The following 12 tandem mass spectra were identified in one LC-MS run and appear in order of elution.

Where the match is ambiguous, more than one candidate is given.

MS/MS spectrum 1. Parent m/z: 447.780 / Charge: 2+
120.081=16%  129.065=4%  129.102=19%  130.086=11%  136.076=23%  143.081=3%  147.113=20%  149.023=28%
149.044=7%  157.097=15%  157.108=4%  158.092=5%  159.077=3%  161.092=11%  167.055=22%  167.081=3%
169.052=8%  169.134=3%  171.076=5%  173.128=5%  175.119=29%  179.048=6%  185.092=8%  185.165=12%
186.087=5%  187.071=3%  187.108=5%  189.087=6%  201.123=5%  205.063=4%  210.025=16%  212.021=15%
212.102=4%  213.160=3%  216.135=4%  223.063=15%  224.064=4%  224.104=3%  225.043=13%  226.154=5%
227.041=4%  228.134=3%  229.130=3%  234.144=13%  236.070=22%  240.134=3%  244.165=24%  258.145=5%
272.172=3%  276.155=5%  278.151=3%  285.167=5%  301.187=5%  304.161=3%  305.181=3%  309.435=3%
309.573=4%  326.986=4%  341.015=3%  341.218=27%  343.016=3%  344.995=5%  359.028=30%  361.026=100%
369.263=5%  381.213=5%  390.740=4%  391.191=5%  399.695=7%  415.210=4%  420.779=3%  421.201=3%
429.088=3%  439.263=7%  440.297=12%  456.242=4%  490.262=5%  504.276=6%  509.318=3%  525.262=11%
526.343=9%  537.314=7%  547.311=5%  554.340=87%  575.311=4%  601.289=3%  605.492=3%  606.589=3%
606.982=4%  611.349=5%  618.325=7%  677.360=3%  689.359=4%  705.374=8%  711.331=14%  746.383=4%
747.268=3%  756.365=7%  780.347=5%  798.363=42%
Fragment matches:
y1 +K: 147.113
y2 +P: 244.165
y3 +P: 341.218
y4^2 +N: 228.134
b3 +RVI: 369.263
b4 +A: 440.297
b5 +N: 554.340
y1-H2O: 129.102
y1-NH3: 130.086
y2-H2O: 226.154
b5-NH3: 537.314
a5: 526.343
prec-NH3^2: 439.263
Leading candidate: RVIANPPK, very strong, 98%
Order taken from the database: R1-I3

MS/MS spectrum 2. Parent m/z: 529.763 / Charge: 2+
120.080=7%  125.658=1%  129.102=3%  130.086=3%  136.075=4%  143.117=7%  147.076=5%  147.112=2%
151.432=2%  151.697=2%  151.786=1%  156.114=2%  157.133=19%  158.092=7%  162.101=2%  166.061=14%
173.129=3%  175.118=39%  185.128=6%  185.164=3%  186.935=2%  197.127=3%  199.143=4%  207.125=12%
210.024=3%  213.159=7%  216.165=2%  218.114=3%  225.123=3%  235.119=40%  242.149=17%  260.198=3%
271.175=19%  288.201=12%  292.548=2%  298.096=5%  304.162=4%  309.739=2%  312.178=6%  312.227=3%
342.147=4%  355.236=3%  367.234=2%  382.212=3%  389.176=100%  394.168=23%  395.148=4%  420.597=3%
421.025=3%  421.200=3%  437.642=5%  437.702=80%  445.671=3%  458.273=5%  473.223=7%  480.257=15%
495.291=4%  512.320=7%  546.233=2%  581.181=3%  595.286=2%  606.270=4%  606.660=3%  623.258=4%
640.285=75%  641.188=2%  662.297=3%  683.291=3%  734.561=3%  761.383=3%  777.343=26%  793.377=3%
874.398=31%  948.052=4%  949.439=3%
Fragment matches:
y1 +R: 175.118
y4 +SFA: 480.257
y5 +C(cam): 640.285
y6 +H: 777.343
y6^2: 389.176
y7 +P: 874.398
y7^2: 437.702
y8^2 +A: 473.223
b2 +LA: 185.128
y1-NH3: 158.092
y5-NH3: 623.258
a2: 157.133
int. PH-CO: 207.125
int. PH: 235.119
int. HC(cam): 298.096
int. PHC(cam): 395.148
imm F: 120.080
Leading candidate: LAPHC(cam)SFAR, very strong, 99%
Order taken from the database: S6-A8

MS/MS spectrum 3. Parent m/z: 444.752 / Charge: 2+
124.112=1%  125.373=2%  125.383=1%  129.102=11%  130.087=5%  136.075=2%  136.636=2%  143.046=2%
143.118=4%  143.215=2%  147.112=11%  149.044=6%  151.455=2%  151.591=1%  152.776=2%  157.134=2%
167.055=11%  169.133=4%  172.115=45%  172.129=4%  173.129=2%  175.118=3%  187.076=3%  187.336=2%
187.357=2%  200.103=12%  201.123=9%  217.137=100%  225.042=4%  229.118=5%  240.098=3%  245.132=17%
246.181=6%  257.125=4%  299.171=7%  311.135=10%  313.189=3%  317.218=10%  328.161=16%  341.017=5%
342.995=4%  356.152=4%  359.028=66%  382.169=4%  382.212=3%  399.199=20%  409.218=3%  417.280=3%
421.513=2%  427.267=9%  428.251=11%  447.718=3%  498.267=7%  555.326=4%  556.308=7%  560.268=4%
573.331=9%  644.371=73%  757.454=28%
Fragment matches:
y1 +K: 147.112
y2 +V: 246.181
y3 +A: 317.218
y5 +QQ: 573.331
y6 +A: 644.371
y7 +L: 757.454
b2 +ML: 245.132
y1-H2O: 129.102
y1-NH3: 130.087
y4-H2O: 427.267
y4-NH3: 428.251
y5-NH3: 556.308
a2: 217.137
int. AQ: 200.103
int. QQ: 257.125
int. QAV: 299.171
int. AQQ: 328.161
int. AQQA: 399.199
Leading candidate: MLAQQAVK, very strong, 99%
Order taken from the database: none

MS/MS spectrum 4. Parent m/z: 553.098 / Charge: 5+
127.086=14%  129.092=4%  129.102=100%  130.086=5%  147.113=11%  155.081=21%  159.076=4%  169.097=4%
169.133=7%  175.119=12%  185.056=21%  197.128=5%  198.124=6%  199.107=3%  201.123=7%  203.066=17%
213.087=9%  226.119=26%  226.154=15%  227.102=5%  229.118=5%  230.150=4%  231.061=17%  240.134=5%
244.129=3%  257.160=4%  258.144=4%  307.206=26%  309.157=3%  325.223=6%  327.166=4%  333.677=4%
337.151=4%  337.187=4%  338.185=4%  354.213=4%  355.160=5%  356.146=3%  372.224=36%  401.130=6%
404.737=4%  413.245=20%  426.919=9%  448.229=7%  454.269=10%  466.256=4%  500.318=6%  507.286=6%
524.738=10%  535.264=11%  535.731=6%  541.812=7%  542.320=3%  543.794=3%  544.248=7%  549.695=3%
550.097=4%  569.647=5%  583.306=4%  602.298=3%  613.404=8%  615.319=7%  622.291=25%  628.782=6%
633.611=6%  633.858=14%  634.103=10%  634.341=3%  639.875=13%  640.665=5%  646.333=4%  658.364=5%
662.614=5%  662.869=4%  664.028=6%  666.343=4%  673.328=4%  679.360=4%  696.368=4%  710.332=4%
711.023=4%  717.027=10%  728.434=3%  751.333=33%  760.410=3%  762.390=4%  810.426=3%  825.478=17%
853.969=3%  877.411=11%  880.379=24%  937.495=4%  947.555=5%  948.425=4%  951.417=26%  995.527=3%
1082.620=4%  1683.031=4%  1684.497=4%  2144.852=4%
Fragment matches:
y1 +K: 147.113
y3 +PQ: 372.224
y4 +K: 500.318
y5 +I: 613.404
y5^2: 307.206
y6 +D: 728.434
y7 +P: 825.478
y7^2: 413.245
y9 +KE: 1082.620
y9^2: 541.812
y11^2 +PV: 639.875
y11^3: 426.919
y17^3: 664.028
b2 +DD: 231.061
b11^2: 628.782
b17^3: 646.333
b19^3 +PD: 717.027
y1-H2O: 129.102
y1-NH3: 130.086
y2-H2O: 257.160
y2-NH3: 258.144
y3-H2O: 354.213
y7-NH3^2: 404.737
y8-NH3: 937.495
b4-H2O: 401.130
a2: 203.066
prec-NH3^5: 549.695
int. VKP: 325.223
int. PEE: 356.146
int. EVKP: 454.269
int. PVKEPD: 666.343
int. PKPEEE: 710.332
Leading candidate: DDSTKPKPEEEVKPVKEPDIKPQK, strong, 90%
Order taken from the database: S3-K7, P8-E11, V12-K13, P14-V15, K16-E17, P22-Q23

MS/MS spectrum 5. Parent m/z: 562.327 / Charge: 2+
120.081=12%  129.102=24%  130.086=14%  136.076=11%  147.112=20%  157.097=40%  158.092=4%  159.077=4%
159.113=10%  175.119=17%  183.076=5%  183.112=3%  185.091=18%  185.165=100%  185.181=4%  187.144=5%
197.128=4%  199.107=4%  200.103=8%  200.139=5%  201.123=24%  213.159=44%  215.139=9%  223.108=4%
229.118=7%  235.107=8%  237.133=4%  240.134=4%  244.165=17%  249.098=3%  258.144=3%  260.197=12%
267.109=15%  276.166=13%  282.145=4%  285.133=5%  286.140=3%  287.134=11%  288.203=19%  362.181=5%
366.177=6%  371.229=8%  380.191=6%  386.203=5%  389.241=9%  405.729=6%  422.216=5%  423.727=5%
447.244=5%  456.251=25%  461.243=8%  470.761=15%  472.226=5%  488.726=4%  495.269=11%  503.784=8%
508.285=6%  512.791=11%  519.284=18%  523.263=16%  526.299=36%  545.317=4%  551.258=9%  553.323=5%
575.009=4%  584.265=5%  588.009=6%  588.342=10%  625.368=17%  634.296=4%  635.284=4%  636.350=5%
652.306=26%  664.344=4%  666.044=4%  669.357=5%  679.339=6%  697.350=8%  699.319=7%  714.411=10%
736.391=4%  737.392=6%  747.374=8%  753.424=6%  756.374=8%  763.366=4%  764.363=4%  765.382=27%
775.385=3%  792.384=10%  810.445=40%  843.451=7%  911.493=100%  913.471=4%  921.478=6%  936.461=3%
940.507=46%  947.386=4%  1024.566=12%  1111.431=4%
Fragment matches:
y1 +K: 147.112
y2 +L: 260.197
y3 +E: 389.241
y4 +H: 526.299
y5 +V: 625.368
y6 +Q: 753.424
y7 +G: 810.445
y7^2: 405.729
y8 +T: 911.493
y8^2: 456.251
y9^2 +L: 512.791
b2 +VL: 213.159
b4 +TG: 371.229
y1-H2O: 129.102
y1-NH3: 130.086
y4-H2O: 508.285
y6-NH3: 736.391
y8-H2O^2: 447.244
y9-H2O^2: 503.784
b8-H2O^2: 423.727
a2: 185.165
prec-H2O^2: 553.323
int. TG: 159.077
int. LT-CO: 187.144
int. LT-H2O: 197.128
int. LT: 215.139
int. VH: 237.133
int. HE-H2O: 249.098
int. HE: 267.109
int. TGQ: 287.134
int. HEL-H2O: 362.181
int. VHE: 366.177
int. HEL: 380.191
int. TGQV: 386.203
int. GQVH: 422.216
Leading candidate: VLTGQVHELK, very strong, 99%
Order taken from the database: none

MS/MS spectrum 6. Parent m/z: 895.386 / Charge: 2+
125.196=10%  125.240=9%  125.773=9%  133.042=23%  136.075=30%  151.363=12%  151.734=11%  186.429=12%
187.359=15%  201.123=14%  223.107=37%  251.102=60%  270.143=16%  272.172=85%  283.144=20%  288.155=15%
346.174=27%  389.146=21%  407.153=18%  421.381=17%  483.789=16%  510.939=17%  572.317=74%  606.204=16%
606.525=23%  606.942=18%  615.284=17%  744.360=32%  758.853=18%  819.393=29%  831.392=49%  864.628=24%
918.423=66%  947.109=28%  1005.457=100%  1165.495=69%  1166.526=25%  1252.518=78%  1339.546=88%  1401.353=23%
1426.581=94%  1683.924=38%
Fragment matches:
y2 +PR: 272.172
y6: 572.317
y8 +GD: 744.360
y9 +S: 831.392
y10 +S: 918.423
y11 +S: 1005.457
y12 +C(cam): 1165.495
y13 +S: 1252.518
y14 +S: 1339.546
y15 +S: 1426.581
b2 +YS: 251.102
b3-H2O: 346.174
a2: 223.107
int. SI: 201.123
int. SIS-H2O: 270.143
int. SIS: 288.155
imm C(cam): 133.042
imm Y: 136.075
Leading candidate: YSISSSC(cam)SSSGDSGGVPR, very strong, 99%
Order taken from the database: Y1-S2, G11-D12, S13-V16, P17-R18

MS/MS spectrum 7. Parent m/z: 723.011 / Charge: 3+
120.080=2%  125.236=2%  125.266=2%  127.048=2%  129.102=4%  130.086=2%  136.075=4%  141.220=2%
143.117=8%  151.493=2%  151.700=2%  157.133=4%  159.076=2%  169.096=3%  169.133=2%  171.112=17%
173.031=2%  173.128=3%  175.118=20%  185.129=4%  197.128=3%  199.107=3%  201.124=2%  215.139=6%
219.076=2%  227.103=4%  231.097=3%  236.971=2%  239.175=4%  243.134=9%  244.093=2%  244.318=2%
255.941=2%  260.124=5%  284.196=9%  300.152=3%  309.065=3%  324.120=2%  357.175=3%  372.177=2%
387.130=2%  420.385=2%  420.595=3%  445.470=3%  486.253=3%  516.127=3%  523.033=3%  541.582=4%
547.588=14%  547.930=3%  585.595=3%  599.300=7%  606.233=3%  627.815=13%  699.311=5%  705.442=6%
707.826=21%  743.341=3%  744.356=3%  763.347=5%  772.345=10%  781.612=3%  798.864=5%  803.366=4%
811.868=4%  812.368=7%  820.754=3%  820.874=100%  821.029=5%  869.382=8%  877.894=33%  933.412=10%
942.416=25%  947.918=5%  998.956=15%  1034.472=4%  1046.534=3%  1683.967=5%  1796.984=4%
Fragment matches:
y1 +R: 175.118
y10^2: 486.253
y12^2 +PE: 599.300
y13^2 +G: 627.815
y14^2 +C(cam): 707.826
y15^2 +E: 772.345
y16^2 +P: 820.874
y17^2 +N: 877.894
y18^2 +E: 942.416
y19^2 +L: 998.956
y20^2 +A: 1034.472
b2 +VA: 171.112
b3 +L: 284.196
y14-NH3^2: 699.311
y15-H2O^2: 763.347
y16-H2O^2: 811.868
y17-NH3^2: 869.382
y18-H2O^2: 933.412
a2: 143.117
int. AL-CO: 157.133
int. GT: 159.076
int. AL: 185.129
int. TP: 199.107
int. LE-CO: 215.139
int. PE: 227.103
int. LE: 243.134
int. EN: 244.093
int. LEN: 357.175
int. PEC(cam): 387.130
y16-H2O^2 13C: 812.368
Leading candidate: VALENPEC(cam)GPEAAEGTPGGRR, very strong, 99%
Order taken from the database: P10-E11, A12-R20

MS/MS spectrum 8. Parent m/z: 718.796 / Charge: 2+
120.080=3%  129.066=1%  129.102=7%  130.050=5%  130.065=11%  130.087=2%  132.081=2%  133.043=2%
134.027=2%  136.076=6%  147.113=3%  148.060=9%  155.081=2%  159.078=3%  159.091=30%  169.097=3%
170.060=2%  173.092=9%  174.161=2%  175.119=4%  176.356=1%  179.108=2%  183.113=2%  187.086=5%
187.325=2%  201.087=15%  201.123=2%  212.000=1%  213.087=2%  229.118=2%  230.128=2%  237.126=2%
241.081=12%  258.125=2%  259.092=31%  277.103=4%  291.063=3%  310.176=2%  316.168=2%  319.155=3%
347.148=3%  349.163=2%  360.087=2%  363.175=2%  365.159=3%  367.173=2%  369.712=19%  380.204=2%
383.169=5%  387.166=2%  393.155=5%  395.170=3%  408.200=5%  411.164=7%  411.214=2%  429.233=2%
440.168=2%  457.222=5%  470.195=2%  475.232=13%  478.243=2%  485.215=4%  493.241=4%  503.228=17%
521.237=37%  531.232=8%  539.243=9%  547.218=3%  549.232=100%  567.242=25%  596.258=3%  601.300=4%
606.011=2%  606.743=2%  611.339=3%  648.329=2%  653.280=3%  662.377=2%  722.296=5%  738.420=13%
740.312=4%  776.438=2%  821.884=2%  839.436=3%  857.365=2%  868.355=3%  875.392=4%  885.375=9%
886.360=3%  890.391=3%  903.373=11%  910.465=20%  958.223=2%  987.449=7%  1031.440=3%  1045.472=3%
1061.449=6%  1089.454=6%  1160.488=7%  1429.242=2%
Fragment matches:
y1 +E: 148.060
y2 +E: 277.103
b4: 408.200
b5 +M: 539.243
b6 +G: 596.258
b7 +G: 653.280
b8 +S: 740.312
b9 +Y: 903.373
b10 +W: 1089.454
b11 +A: 1160.488
y1-H2O: 130.050
y2-H2O: 259.092
b5-H2O: 521.237
b8-H2O: 722.296
b9-H2O: 885.375
b9-NH3: 886.360
a4: 380.204
int. WAE: 387.166
int. NGHM: 440.168
imm Y: 136.076
imm W: 159.091
Leading candidate: VNGHMGGSYWAEE, very strong, 99%
Order taken from the database: V1-H4

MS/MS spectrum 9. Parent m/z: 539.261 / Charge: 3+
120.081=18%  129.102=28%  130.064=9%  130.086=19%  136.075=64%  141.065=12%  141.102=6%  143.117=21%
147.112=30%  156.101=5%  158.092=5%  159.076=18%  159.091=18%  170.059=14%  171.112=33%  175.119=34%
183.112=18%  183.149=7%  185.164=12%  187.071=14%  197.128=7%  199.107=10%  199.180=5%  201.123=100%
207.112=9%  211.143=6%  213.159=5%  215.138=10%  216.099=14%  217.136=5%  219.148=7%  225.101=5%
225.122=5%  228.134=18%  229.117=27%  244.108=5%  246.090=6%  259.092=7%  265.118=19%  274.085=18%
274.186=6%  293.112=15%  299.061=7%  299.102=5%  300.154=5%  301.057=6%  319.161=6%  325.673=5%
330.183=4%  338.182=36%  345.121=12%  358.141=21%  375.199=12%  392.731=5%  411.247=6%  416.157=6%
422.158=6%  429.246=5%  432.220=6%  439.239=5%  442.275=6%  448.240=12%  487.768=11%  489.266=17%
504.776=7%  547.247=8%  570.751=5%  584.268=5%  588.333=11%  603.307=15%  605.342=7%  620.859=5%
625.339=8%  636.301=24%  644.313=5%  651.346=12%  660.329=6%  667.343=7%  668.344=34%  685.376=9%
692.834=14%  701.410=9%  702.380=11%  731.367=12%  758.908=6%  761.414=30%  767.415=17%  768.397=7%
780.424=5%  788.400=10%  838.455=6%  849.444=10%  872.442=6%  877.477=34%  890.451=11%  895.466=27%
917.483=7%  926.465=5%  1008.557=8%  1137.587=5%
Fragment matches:
y1 +R: 175.119
y2 +V: 274.186
y3 +H: 411.247
y5 +EQ: 668.344
y6 +V: 767.415
y7 +A: 838.455
y8 +G: 895.466
y8^2: 448.240
y9 +L: 1008.557
y9^2: 504.776
y10 +E: 1137.587
b2 +GE: 187.071
y1-NH3: 158.092
y5-H2O^2: 325.673
y6-H2O^2: 375.199
y8-H2O: 877.477
y8-H2O^2: 439.239
a2: 159.076
int. GAV: 228.134
int. ELG: 300.154
int. EYE: 422.158
imm Y: 136.075
Leading candidate: GEYEELGAVEQHVR, very strong, 99%
Order taken from the database: G1-E2, Y3-E4, E10-Q11

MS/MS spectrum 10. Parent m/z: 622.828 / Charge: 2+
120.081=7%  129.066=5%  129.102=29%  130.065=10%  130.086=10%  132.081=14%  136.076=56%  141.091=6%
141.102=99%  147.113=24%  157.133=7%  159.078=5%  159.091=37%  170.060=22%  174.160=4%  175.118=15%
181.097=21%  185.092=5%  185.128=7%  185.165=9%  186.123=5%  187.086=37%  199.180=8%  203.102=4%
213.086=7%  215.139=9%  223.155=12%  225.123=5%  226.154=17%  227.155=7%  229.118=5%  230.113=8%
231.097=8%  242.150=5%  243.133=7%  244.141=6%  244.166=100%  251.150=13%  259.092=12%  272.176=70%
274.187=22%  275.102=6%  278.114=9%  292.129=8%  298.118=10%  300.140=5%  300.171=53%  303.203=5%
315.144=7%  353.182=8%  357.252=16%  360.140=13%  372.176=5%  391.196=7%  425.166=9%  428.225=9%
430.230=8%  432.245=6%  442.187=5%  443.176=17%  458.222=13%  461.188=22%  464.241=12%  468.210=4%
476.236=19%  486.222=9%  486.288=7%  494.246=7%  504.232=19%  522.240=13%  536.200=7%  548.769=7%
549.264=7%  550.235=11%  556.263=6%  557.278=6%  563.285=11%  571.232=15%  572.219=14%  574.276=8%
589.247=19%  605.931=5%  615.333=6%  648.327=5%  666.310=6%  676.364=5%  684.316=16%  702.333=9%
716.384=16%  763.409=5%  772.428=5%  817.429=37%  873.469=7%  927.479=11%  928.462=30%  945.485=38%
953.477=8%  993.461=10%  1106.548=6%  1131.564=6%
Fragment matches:
y1 +K: 147.113
y2 +P: 244.166
y3 +I: 357.252
y4 +E: 486.288
y5 +E: 615.333
y6 +T: 716.384
y7 +T: 817.429
y8 +Q: 945.485
y9 +W: 1131.564
b2 +LW: 300.171
b3 +Q: 428.225
y1-H2O: 129.102
y1-NH3: 130.086
y2-H2O: 226.154
y8-H2O: 927.479
y8-NH3: 928.462
y8-H2O^2: 464.241
y9-H2O^2: 557.278
a2: 272.176
int. TEE: 360.140
int. EEI: 372.176
int. TTEE: 461.188
imm W: 159.091
Leading candidate: LWQTTEEIPK, very strong, 99%
Order taken from the database: none

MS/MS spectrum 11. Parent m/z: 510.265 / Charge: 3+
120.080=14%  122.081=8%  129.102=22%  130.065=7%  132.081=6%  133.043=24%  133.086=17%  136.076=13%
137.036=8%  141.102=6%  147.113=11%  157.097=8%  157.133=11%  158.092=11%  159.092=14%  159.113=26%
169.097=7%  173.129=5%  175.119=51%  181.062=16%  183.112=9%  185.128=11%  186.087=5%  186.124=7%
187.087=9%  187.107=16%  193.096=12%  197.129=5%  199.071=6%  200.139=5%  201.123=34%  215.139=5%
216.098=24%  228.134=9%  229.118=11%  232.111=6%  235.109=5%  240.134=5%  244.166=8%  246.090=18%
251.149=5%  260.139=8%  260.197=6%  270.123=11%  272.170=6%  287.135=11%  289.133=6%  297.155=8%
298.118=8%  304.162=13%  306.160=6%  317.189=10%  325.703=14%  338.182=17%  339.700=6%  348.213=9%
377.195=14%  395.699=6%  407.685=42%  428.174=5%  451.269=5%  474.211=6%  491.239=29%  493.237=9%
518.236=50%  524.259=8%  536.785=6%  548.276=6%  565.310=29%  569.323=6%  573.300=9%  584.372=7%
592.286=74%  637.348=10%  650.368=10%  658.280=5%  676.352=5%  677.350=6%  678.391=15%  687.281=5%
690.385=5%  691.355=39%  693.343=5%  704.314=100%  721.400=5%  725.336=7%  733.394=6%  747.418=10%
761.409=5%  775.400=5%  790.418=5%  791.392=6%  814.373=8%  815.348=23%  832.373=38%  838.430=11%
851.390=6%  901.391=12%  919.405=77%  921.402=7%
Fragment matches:
y1 +R: 175.119
y2 +M: 306.160
y3 +A: 377.195
y4 +N: 491.239
y5 +T: 592.286
y6 +V: 691.355
y7 +C(cam): 851.390
b2 +LS: 201.123
b3 +H: 338.182
b4 +L: 451.269
b5 +N: 565.310
b6 +L: 678.391
b6^2: 339.700
b7 +C(cam): 838.430
y1-NH3: 158.092
y2-NH3: 289.133
y4-NH3: 474.211
b2-H2O: 183.112
b5-NH3: 548.276
a2: 173.129
int. TNA: 287.135
imm C(cam): 133.043
Leading candidate: LSHLNLC(cam)VTNAMR, strong, 90%
Order taken from the database: L1-S2

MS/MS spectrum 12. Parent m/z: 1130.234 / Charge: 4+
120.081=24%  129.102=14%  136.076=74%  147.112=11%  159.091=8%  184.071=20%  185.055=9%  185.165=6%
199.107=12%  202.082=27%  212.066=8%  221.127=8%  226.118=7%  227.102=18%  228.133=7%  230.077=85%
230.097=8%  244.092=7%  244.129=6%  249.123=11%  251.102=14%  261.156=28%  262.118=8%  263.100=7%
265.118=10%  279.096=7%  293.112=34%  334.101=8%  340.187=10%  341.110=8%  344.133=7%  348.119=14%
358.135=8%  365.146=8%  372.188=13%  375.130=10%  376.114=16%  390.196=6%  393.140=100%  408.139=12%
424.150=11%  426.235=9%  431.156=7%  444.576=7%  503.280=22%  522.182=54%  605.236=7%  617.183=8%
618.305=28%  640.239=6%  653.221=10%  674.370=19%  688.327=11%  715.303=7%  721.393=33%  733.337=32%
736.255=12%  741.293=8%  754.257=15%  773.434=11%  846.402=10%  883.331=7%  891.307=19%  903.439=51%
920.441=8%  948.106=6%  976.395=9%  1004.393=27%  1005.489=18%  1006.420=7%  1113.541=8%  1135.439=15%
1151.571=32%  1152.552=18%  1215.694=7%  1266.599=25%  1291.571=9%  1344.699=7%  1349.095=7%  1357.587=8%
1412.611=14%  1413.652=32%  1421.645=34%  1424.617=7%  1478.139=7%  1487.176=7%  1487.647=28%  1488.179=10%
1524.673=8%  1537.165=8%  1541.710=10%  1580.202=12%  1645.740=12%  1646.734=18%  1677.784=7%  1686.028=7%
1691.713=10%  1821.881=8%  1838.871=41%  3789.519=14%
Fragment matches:
y1 +K: 147.112
y2 +N: 261.156
y3 +E: 390.196
y4 +L: 503.280
y5 +D: 618.305
y6 +D: 733.337
y8 +GI: 903.439
y12: 1413.652
y13 +Q: 1541.710
y16 +PTV: 1838.871
y19^2 +HHL: 1113.541
y24^2: 1421.645
y27^2 +SVM: 1580.202
b2 +ND: 230.077
b3 +Y: 393.140
b4 +E: 522.182
b5 +M: 653.221
y1-H2O: 129.102
y2-NH3: 244.129
y3-H2O: 372.188
y13-NH3: 1524.673
y24-H2O^2: 1412.611
y25-H2O^2: 1478.139
b2-H2O: 212.066
b3-H2O: 375.130
b3-NH3: 376.114
b6-H2O: 736.255
b7-H2O: 883.331
a2: 202.082
a3: 365.146
int. PT: 199.107
int. TF-CO: 221.127
int. VQ: 228.133
int. NE: 244.092
int. TF: 249.123
int. DY-CO: 251.102
int. FN: 262.118
int. FD: 263.100
int. YE-CO: 265.118
int. DY: 279.096
int. YE: 293.112
int. NNE: 358.135
int. DYE: 408.139
int. YEM: 424.150
int. PTVQ: 426.235
int. PC(cam)EDD: 617.183
int. PTVQFD: 688.327
imm F: 120.081
imm Y: 136.076
Leading candidate: NDYEMTFNNETSVMPC(cam)EDDHHLPTVQFDFTGIDDLENK, very strong, 99%
Order taken from the database: N1-D2, T6-T11, S12-M14, P15-D19, H20-L22, P23-V25, F27-T30, G31-I32

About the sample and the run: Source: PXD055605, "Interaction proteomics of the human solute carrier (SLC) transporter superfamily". Material from Homo sapiens was analysed. Doxycycline-induced (1 µg/mL, 24 h) tagged SLC in HEK 293 cells; NP-40 lysis, StrepTactin pulldown, SDS elution, SP3 trypsin/Lys-C digestion, C18 stage-tip; label-free nano-LC-MS/MS on Q Exactive with 50 cm C18 column. Recorded for this sample: strain: HEK 293 Jump In T-REx; material: cells; genotype: overexpression of strep-HA-tagged SLC15A3; treatment: doxycycline induction; dose: 1 µg/mL doxycycline; time: 24 h induction; medium: high-glucose DMEM with 10% FBS; extract: StrepTactin affinity purification. Proteins were subjected to digestion with trypsin. Fragmentation: HCD; instrument: Q Exactive.